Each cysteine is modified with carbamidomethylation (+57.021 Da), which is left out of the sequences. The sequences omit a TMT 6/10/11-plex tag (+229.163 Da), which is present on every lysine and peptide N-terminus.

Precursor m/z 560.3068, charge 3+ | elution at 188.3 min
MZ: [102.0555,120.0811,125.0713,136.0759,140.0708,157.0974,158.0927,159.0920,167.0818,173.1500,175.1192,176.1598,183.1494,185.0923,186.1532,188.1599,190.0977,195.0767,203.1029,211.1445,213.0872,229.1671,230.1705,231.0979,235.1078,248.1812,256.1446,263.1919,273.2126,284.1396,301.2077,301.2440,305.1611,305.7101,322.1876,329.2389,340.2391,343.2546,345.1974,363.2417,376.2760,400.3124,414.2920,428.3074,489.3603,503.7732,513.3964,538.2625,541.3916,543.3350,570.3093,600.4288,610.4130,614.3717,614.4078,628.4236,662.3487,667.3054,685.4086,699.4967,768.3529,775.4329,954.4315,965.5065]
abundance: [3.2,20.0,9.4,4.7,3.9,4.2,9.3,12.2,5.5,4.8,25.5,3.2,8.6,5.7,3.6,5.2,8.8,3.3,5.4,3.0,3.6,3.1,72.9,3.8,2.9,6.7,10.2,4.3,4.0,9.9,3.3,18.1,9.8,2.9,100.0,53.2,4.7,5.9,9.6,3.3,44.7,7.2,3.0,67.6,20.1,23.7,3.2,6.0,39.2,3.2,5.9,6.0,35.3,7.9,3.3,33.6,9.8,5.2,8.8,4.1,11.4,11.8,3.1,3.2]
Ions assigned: 175.1192 y1, 322.1876 y2, 538.2625 y4, 667.3054 y5, 768.3529 y6, 954.4315 y7, 329.2389 b1, 428.3074 b2, 541.3916 b3, 628.4236 b4, 158.0927 y1-NH3, 305.1611 y2-NH3, 610.4130 b4-H2O, 301.2440 a1, 400.3124 a2, 513.3964 a3, 600.4288 a4, 157.0974 internal SP-CO, 167.0818 internal SP-H2O, 185.0923 internal SP, 203.1029 internal TE-CO, 213.0872 internal TE-H2O, 231.0979 internal TE, 256.1446 internal PW-CO, 284.1396 internal PW, 102.0555 imm E, 120.0811 imm F, 159.0920 imm W, 230.1705 intact tag
Ranked matches:
  VVLSPWTETDFR - 99%
Mods: only the fixed ones
Molecular formula: C75[13C]4H120N17[15N]O22
Monoisotopic mass: 1677.8929 Da
Mass error: +3.4 ppm
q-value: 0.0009

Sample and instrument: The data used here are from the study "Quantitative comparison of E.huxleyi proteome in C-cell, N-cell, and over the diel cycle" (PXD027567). The sample comes from Emiliania huxleyi. Cleavage enzyme: trypsin. Instrument: Q Exactive HF (fragmentation by HCD).